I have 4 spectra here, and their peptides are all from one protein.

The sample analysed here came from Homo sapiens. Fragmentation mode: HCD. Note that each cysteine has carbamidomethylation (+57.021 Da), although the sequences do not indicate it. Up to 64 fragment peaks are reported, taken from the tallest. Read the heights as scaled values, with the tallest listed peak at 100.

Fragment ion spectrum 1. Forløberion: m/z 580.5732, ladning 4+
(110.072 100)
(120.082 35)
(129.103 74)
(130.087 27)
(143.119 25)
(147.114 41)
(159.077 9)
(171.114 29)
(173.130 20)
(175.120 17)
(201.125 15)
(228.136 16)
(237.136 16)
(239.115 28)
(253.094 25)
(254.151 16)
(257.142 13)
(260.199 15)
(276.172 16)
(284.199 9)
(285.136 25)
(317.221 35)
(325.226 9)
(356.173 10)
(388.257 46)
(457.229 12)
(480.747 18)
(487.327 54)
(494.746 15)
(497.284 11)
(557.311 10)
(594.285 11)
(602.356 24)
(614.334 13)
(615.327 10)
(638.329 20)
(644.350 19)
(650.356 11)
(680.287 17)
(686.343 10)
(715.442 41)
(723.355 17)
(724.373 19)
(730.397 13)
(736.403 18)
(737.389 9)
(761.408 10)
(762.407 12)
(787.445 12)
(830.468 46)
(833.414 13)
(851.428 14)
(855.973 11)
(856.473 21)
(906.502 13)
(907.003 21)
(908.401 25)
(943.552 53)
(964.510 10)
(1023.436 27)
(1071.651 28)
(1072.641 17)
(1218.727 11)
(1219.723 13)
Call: LGTVHTHAFHFKLDLDVAGLK (near certain)
Peak identities:
(110.072 100) = imm. H
(120.082 35) = imm. F
(129.103 74) = y(1)-H2O
(130.087 27) = y(1)-NH3
(143.119 25) = a(2)
(147.114 41) = y(1)
(159.077 9) = internal GT
(171.114 29) = b(2)
(173.130 20) = internal TV-CO
(175.120 17) = none
(201.125 15) = internal TV
(228.136 16) = internal VAG
(237.136 16) = internal VH
(239.115 28) = internal HT
(253.094 25) = none
(254.151 16) = b(3)-H2O
(257.142 13) = internal FH-CO
(260.199 15) = y(2)
(276.172 16) = internal FK
(284.199 9) = none
(285.136 25) = internal FH
(317.221 35) = y(3)
(325.226 9) = none
(356.173 10) = internal HAF
(388.257 46) = y(4)
(457.229 12) = internal LDLD
(480.747 18) = none
(487.327 54) = y(5)
(494.746 15) = none
(497.284 11) = b(13)³⁺
(557.311 10) = none
(594.285 11) = none
(602.356 24) = y(6)
(614.334 13) = none
(615.327 10) = none
(638.329 20) = none
(644.350 19) = none
(650.356 11) = y(17)³⁺
(680.287 17) = none
(686.343 10) = none
(715.442 41) = y(7)
(723.355 17) = none
(724.373 19) = none
(730.397 13) = none
(736.403 18) = b(13)-H2O²⁺
(737.389 9) = none
(761.408 10) = none
(762.407 12) = none
(787.445 12) = y(14)²⁺
(830.468 46) = y(8)
(833.414 13) = none
(851.428 14) = none
(855.973 11) = y(15)²⁺
(856.473 21) = y(15)²⁺ iso1
(906.502 13) = y(16)²⁺
(907.003 21) = y(16)²⁺ iso1
(908.401 25) = none
(943.552 53) = y(9)
(964.510 10) = b(9)
(1023.436 27) = none
(1071.651 28) = y(10)
(1072.641 17) = none
(1218.727 11) = y(11)
(1219.723 13) = y(11) iso1

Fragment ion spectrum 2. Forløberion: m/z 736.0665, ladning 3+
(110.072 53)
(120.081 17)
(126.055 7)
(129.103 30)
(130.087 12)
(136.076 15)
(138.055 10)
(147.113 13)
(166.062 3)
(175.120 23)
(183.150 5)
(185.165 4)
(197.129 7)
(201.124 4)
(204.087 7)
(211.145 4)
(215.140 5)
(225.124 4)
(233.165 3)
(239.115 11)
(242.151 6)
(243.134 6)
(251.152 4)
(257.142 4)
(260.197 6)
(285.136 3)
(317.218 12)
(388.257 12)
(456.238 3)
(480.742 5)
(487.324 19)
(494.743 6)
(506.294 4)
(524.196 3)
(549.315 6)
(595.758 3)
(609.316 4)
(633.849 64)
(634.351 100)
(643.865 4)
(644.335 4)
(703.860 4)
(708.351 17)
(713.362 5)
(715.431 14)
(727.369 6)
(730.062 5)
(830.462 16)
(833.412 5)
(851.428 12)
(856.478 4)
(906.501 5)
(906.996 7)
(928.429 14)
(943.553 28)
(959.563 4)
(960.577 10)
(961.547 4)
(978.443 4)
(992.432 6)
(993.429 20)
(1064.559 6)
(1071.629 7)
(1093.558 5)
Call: GTVHTHAFHFKLDLDVAGLK (near certain)
Peak identities:
(110.072 53) = imm. H
(120.081 17) = imm. F
(126.055 7) = none
(129.103 30) = y(1)-H2O
(130.087 12) = y(1)-NH3
(136.076 15) = none
(138.055 10) = none
(147.113 13) = y(1)
(166.062 3) = none
(175.120 23) = none
(183.150 5) = none
(185.165 4) = none
(197.129 7) = none
(201.124 4) = none
(204.087 7) = none
(211.145 4) = none
(215.140 5) = none
(225.124 4) = none
(233.165 3) = none
(239.115 11) = none
(242.151 6) = internal AGL
(243.134 6) = none
(251.152 4) = none
(257.142 4) = none
(260.197 6) = y(2)
(285.136 3) = none
(317.218 12) = y(3)
(388.257 12) = y(4)
(456.238 3) = none
(480.742 5) = none
(487.324 19) = y(5)
(494.743 6) = b(9)²⁺
(506.294 4) = none
(524.196 3) = none
(549.315 6) = none
(595.758 3) = none
(609.316 4) = none
(633.849 64) = none
(634.351 100) = none
(643.865 4) = none
(644.335 4) = none
(703.860 4) = none
(708.351 17) = none
(713.362 5) = none
(715.431 14) = y(7)
(727.369 6) = none
(730.062 5) = p-H2O³⁺
(830.462 16) = y(8)
(833.412 5) = b(8)-H2O
(851.428 12) = b(8)
(856.478 4) = none
(906.501 5) = y(16)²⁺
(906.996 7) = y(16)²⁺ iso1
(928.429 14) = none
(943.553 28) = y(9)
(959.563 4) = none
(960.577 10) = none
(961.547 4) = none
(978.443 4) = none
(992.432 6) = none
(993.429 20) = none
(1064.559 6) = none
(1071.629 7) = y(10)
(1093.558 5) = none

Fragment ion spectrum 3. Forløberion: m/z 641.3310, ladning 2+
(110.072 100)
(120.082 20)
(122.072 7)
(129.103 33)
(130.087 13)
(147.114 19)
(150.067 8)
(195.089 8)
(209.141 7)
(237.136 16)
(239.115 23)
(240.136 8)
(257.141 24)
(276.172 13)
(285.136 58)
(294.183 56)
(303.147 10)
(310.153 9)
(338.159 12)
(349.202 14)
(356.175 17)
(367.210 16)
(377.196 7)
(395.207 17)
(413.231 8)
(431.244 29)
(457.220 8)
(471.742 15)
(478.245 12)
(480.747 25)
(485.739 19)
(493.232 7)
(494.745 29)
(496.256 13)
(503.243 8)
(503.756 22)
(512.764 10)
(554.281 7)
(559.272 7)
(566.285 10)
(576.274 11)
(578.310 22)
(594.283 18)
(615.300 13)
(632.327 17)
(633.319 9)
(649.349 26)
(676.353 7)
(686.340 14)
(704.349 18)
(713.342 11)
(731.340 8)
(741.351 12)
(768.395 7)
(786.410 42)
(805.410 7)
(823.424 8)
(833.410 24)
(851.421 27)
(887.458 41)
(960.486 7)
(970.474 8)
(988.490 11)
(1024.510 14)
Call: GTVHTHAFHFK (near certain)
Peak identities:
(110.072 100) = imm. H
(120.082 20) = imm. F
(122.072 7) = none
(129.103 33) = y(1)-H2O
(130.087 13) = y(1)-NH3
(147.114 19) = y(1)
(150.067 8) = none
(195.089 8) = none
(209.141 7) = internal VH-CO
(237.136 16) = internal VH
(239.115 23) = internal HT
(240.136 8) = b(3)-H2O
(257.141 24) = internal FH-CO
(276.172 13) = y(2)-H2O
(285.136 58) = internal FH
(294.183 56) = y(2)
(303.147 10) = none
(310.153 9) = internal THA
(338.159 12) = none
(349.202 14) = none
(356.175 17) = internal HAF
(367.210 16) = a(4)
(377.196 7) = b(4)-H2O
(395.207 17) = b(4)
(413.231 8) = y(3)-H2O
(431.244 29) = y(3)
(457.220 8) = internal THAF
(471.742 15) = none
(478.245 12) = b(5)-H2O
(480.747 25) = none
(485.739 19) = b(9)-H2O²⁺
(493.232 7) = internal HAFH
(494.745 29) = b(9)²⁺
(496.256 13) = b(5)
(503.243 8) = internal AFHF
(503.756 22) = y(8)-H2O²⁺
(512.764 10) = y(8)²⁺
(554.281 7) = none
(559.272 7) = b(10)-H2O²⁺
(566.285 10) = none
(576.274 11) = none
(578.310 22) = y(4)
(594.283 18) = none
(615.300 13) = b(6)-H2O
(632.327 17) = p-H2O²⁺
(633.319 9) = b(6)
(649.349 26) = y(5)
(676.353 7) = a(7)
(686.340 14) = b(7)-H2O
(704.349 18) = b(7)
(713.342 11) = none
(731.340 8) = none
(741.351 12) = none
(768.395 7) = none
(786.410 42) = y(6)
(805.410 7) = none
(823.424 8) = a(8)
(833.410 24) = b(8)-H2O
(851.421 27) = b(8)
(887.458 41) = y(7)
(960.486 7) = a(9)
(970.474 8) = b(9)-H2O
(988.490 11) = b(9)
(1024.510 14) = y(8)

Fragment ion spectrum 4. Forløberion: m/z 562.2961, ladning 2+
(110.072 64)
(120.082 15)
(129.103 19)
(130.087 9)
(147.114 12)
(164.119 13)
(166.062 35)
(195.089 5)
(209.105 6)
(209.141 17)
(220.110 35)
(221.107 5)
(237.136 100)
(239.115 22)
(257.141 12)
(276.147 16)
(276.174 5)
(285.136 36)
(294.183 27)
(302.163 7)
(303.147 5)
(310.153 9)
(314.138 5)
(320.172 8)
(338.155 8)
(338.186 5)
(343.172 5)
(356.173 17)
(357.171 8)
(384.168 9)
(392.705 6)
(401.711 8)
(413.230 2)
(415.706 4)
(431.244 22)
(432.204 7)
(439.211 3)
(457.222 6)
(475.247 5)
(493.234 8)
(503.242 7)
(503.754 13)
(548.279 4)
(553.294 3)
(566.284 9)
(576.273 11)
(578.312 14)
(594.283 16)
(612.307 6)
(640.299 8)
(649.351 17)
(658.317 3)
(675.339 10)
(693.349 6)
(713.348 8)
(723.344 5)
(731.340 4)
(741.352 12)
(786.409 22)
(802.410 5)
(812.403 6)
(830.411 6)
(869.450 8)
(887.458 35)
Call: VHTHAFHFK (near certain)
Peak identities:
(110.072 64) = imm. H
(120.082 15) = imm. F
(129.103 19) = y(1)-H2O
(130.087 9) = y(1)-NH3
(147.114 12) = y(1)
(164.119 13) = none
(166.062 35) = none
(195.089 5) = none
(209.105 6) = internal HA
(209.141 17) = a(2)
(220.110 35) = none
(221.107 5) = internal HT-H2O
(237.136 100) = b(2)
(239.115 22) = internal HT
(257.141 12) = internal FH-CO
(276.147 16) = none
(276.174 5) = y(2)-H2O
(285.136 36) = internal FH
(294.183 27) = y(2)
(302.163 7) = none
(303.147 5) = none
(310.153 9) = internal THA
(314.138 5) = none
(320.172 8) = b(3)-H2O
(338.155 8) = none
(338.186 5) = b(3)
(343.172 5) = none
(356.173 17) = internal HAF
(357.171 8) = none
(384.168 9) = none
(392.705 6) = none
(401.711 8) = none
(413.230 2) = y(3)-H2O
(415.706 4) = b(7)²⁺
(431.244 22) = y(3)
(432.204 7) = internal FHF
(439.211 3) = none
(457.222 6) = internal THAF
(475.247 5) = b(4)
(493.234 8) = internal HAFH
(503.242 7) = internal AFHF
(503.754 13) = y(8)-H2O²⁺
(548.279 4) = none
(553.294 3) = p-H2O²⁺
(566.284 9) = none
(576.273 11) = none
(578.312 14) = y(4)
(594.283 16) = none
(612.307 6) = none
(640.299 8) = none
(649.351 17) = y(5)
(658.317 3) = none
(675.339 10) = b(6)-H2O
(693.349 6) = b(6)
(713.348 8) = none
(723.344 5) = none
(731.340 4) = none
(741.352 12) = none
(786.409 22) = y(6)
(802.410 5) = a(7)
(812.403 6) = b(7)-H2O
(830.411 6) = b(7)
(869.450 8) = y(7)-H2O
(887.458 35) = y(7)

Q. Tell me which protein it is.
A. Amine oxidase [copper-containing] 2 (AOC2, O75106).

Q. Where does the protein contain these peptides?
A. LGTVHTHAFHFKLDLDVAGLK (512-532), GTVHTHAFHFK (513-523), GTVHTHAFHFKLDLDVAGLK (513-532), VHTHAFHFK (515-523).

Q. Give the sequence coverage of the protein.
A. Covered residues: 21/756 (3%).